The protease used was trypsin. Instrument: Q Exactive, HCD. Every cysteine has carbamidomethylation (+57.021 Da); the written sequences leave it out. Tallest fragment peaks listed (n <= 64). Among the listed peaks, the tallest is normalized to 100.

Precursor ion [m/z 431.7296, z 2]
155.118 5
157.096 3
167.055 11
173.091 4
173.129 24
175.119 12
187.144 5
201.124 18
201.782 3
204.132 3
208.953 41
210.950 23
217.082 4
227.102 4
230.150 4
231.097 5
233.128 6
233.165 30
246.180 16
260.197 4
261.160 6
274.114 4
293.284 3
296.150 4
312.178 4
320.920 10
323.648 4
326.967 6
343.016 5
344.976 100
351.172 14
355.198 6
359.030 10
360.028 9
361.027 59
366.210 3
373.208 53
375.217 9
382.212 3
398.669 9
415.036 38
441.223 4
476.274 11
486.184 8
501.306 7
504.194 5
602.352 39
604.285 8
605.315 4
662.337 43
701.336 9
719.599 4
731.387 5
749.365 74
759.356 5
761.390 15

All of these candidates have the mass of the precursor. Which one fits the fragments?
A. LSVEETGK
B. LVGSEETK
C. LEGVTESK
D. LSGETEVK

Option D, LSGETEVK. Matches among the b and y ions: 4 for A, 1 for B, 1 for C and 7 for D.

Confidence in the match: secure, 99%
Labelled peaks: a2 173.129 | b2 201.124 | a3 230.150 | y2 246.180 | y3 375.217 | y4 476.274 | y5 605.315 | y6 662.337 | y7 749.365